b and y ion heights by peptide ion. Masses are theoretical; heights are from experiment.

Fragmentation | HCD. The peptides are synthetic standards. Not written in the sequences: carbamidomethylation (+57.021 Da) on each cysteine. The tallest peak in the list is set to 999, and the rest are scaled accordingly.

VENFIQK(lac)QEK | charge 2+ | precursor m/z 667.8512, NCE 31
(147.113 207) <y1>,
(229.118 999) <b2>,
(276.155 175) <y2>,
(343.161 640) <b3>,
(366.698 2) <y5²⁺>,
(404.214 198) <y3>,
(423.240 60) <y6²⁺>,
(490.230 196) <b4>,
(496.774 9) <y7²⁺>,
(553.796 2) <y8²⁺>,
(603.314 80) <b5>,
(604.330 622) <y4>,
(731.372 40) <b6>,
(732.389 955) <y5>,
(845.473 930) <y6>,
(931.488 6) <b7>,
(992.541 401) <y7>,
(1106.584 754) <y8>,
(1235.627 119) <y9>

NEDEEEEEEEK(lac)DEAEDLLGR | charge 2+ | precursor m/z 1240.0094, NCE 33
(175.119 599) <y1>,
(232.140 746) <y2>,
(244.093 623) <b2>,
(345.224 423) <y3>,
(359.120 358) <b3>,
(458.309 799) <y4>,
(488.162 361) <b4>,
(573.336 295) <y5>,
(617.205 290) <b5>,
(702.378 355) <y6>,
(746.247 295) <b6>,
(773.415 677) <y7>,
(875.290 200) <b7>,
(902.458 678) <y8>,
(1004.333 115) <b8>,
(1017.485 979) <y9>,
(1217.601 999) <y10>,
(1346.643 666) <y11>,
(1475.686 780) <y12>,
(1604.729 445) <y13>,
(1733.771 327) <y14>,
(1862.814 223) <y15>

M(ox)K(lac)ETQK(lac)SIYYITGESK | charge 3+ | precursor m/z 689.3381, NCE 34
(147.113 705) <y1>,
(182.097 119) <y3²⁺>,
(234.145 471) <y2>,
(348.159 344) <b2>,
(420.209 423) <y4>,
(453.715 334) <b6²⁺>,
(477.201 340) <b3>,
(497.232 277) <b7²⁺>,
(521.257 782) <y5>,
(537.279 135) <y9²⁺>,
(578.249 239) <b4>,
(634.341 640) <y6>,
(706.308 365) <b5>,
(797.404 923) <y7>,
(906.424 138) <b6>,
(960.451 999) <b15²⁺>,
(960.467 999) <y8>,
(993.456 111) <b7>,
(1073.551 172) <y9>,
(1160.583 209) <y10>

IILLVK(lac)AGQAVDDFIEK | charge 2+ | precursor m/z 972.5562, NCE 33
(147.113 54) <y1>,
(227.175 999) <b2>,
(276.155 113) <y2>,
(340.259 908) <b3>,
(389.239 100) <y3>,
(453.344 232) <b4>,
(536.308 203) <y4>,
(552.412 81) <b5>,
(651.335 195) <y5>,
(696.854 12) <y12²⁺>,
(752.528 53) <b6>,
(766.362 230) <y6>,
(823.565 30) <b7>,
(865.430 140) <y7>,
(880.587 6) <b8>,
(936.467 217) <y8>,
(1008.645 8) <b9>,
(1064.526 56) <y9>,
(1079.682 14) <b10>,
(1121.547 589) <y10>,
(1192.584 576) <y11>,
(1392.701 417) <y12>,
(1491.769 207) <y13>,
(1604.853 70) <y14>,
(1717.937 34) <y15>

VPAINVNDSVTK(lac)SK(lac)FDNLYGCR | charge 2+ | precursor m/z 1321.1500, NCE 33
(175.119 502) <y1>,
(197.128 439) <b2>,
(268.166 999) <b3>,
(381.250 244) <b4>,
(392.171 87) <y3>,
(495.293 936) <b5>,
(594.361 301) <b6>,
(823.431 227) <b8>,
(910.463 90) <b9>

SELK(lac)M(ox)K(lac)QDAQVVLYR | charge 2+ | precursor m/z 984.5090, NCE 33
(175.119 977) <y1>,
(217.082 472) <b2>,
(330.166 160) <b3>,
(338.182 586) <y2>,
(451.266 893) <y3>,
(530.282 179) <b4>,
(550.335 678) <y4>,
(649.403 342) <y5>,
(677.317 91) <b5>,
(777.462 146) <y6>,
(819.930 77) <y12²⁺>,
(848.499 547) <y7>,
(877.434 80) <b6>,
(963.526 920) <y8>,
(1091.584 978) <y9>,
(1291.700 999) <y10>,
(1438.736 311) <y11>

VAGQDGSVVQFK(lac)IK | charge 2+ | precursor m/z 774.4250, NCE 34
(147.113 302) <y1>,
(171.113 761) <b2>,
(228.134 250) <b3>,
(260.197 234) <y2>,
(356.193 115) <b4>,
(460.313 481) <y3>,
(471.220 96) <b5>,
(607.381 672) <y4>,
(615.273 44) <b7>,
(714.342 76) <b8>,
(735.440 613) <y5>,
(834.508 999) <y6>,
(933.577 492) <y7>,
(1020.609 274) <y8>,
(1077.630 713) <y9>,
(1192.657 912) <y10>,
(1377.737 181) <y12>,
(1448.774 71) <y13>

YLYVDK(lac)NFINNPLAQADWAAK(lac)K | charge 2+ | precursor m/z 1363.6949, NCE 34
(147.113 131) <y1>,
(277.155 805) <b2>,
(347.229 672) <y2>,
(418.266 447) <y3>,
(440.218 411) <b3>,
(489.303 470) <y4>,
(654.313 101) <b5>,
(675.382 653) <y5>,
(790.409 384) <y6>,
(854.429 102) <b6>,
(861.446 424) <y7>,
(989.505 364) <y8>,
(1060.542 562) <y9>,
(1115.541 188) <b8>,
(1270.679 999) <y11>,
(1384.722 280) <y12>,
(1498.765 394) <y13>,
(1611.849 204) <y14>

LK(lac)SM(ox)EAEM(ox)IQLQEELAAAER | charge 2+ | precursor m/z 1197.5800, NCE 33
(175.119 493) <y1>,
(304.162 181) <y2>,
(314.207 386) <b2>,
(375.199 446) <y3>,
(401.239 269) <b3>,
(446.236 527) <y4>,
(517.273 482) <y5>,
(548.275 63) <b4>,
(630.357 430) <y6>,
(759.385 398) <y13²⁺>,
(759.400 398) <y7>,
(877.397 82) <b7>,
(888.442 452) <y8>,
(1016.501 755) <y9>,
(1129.585 900) <y10>,
(1257.643 999) <y11>,
(1370.727 704) <y12>,
(1517.763 130) <y13>,
(1646.805 102) <y14>,
(1717.843 170) <y15>

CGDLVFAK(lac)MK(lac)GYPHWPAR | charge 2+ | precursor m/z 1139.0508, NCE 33
(175.119 371) <y1>,
(246.156 57) <y2>,
(343.209 999) <y3>,
(529.288 243) <y4>,
(666.347 104) <y5>,
(763.400 597) <y6>,
(926.463 92) <y7>,
(983.485 195) <y8>,
(1183.601 146) <y9>

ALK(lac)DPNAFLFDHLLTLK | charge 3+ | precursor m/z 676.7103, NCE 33
(147.113 372) <y1>,
(185.128 460) <b2>,
(260.197 259) <y2>,
(356.187 39) <b6²⁺>,
(361.245 395) <y3>,
(362.739 58) <y6²⁺>,
(385.245 571) <b3>,
(391.706 34) <b7²⁺>,
(420.253 45) <y7²⁺>,
(474.329 282) <y4>,
(493.787 122) <y8²⁺>,
(500.271 136) <b4>,
(550.329 99) <y9²⁺>,
(587.413 197) <y5>,
(623.863 88) <y10²⁺>,
(659.382 147) <y11²⁺>,
(711.367 162) <b6>,
(716.403 112) <y12²⁺>,
(724.472 450) <y6>,
(764.930 999) <y13²⁺>,
(782.404 214) <b7>,
(822.443 364) <y14²⁺>,
(839.499 420) <y7>,
(922.501 67) <y15²⁺>,
(929.473 50) <b8>,
(986.567 948) <y8>,
(1099.651 853) <y9>,
(1246.719 692) <y10>,
(1317.757 395) <y11>,
(1431.799 167) <y12>,
(1528.852 210) <y13>

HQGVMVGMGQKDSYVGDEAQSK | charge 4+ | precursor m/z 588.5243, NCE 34
(147.113 67) <y1>,
(181.605 21) <y3²⁺>,
(234.145 170) <y2>,
(266.125 189) <b2>,
(277.131 13) <b5²⁺>,
(323.146 39) <b3>,
(326.665 19) <b6²⁺>,
(339.159 9) <y6²⁺>,
(355.176 16) <b7²⁺>,
(362.203 90) <y3>,
(367.669 13) <y7²⁺>,
(417.204 23) <y8²⁺>,
(420.696 10) <b8²⁺>,
(422.215 274) <b4>,
(433.241 222) <y4>,
(553.255 388) <b5>,
(562.283 213) <y5>,
(577.284 9) <b11²⁺>,
(634.797 86) <b12²⁺>,
(652.324 204) <b6>,
(663.812 30) <y12²⁺>,
(677.310 150) <y6>,
(678.313 311) <b13²⁺>,
(709.345 199) <b7>,
(727.842 10) <y13²⁺>,
(734.332 999) <y7>,
(756.352 40) <y14²⁺>,
(759.845 72) <b14²⁺>,
(821.872 21) <y15²⁺>,
(833.400 146) <y8>,
(840.385 120) <b8>,
(850.383 89) <y16²⁺>,
(897.407 49) <b9>,
(899.917 18) <y17²⁺>,
(996.463 17) <y9>,
(1025.466 134) <b10>,
(1043.483 34) <y20²⁺>,
(1083.495 26) <y10>,
(1153.561 11) <b11>,
(1198.522 54) <y11>,
(1268.587 10) <b12>,
(1326.617 18) <y12>

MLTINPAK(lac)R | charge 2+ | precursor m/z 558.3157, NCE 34
(175.119 278) <y1>,
(245.132 340) <b2>,
(272.166 33) <y4²⁺>,
(329.188 58) <y5²⁺>,
(346.180 229) <b3>,
(375.235 35) <y2>,
(446.272 37) <y3>,
(543.325 888) <y4>,
(657.368 999) <y5>,
(770.452 390) <y6>,
(871.500 975) <y7>,
(984.584 138) <y8>

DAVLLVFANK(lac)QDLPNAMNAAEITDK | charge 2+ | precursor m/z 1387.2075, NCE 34
(147.113 133) <y1>,
(187.071 188) <b2>,
(262.140 156) <y2>,
(286.140 963) <b3>,
(363.187 467) <y3>,
(399.224 973) <b4>,
(476.271 253) <y4>,
(512.308 739) <b5>,
(605.314 253) <y5>,
(611.376 326) <b6>,
(676.351 255) <y6>,
(747.388 215) <y7>,
(758.445 112) <b7>,
(829.482 63) <b8>,
(861.431 287) <y8>,
(943.525 21) <b9>,
(992.472 225) <y9>,
(1063.509 164) <y10>,
(1143.641 196) <b10>,
(1177.552 74) <y11>,
(1274.604 999) <y12>,
(1502.716 150) <y14>,
(1630.774 71) <y15>,
(1830.890 38) <y16>,
(1944.933 48) <y17>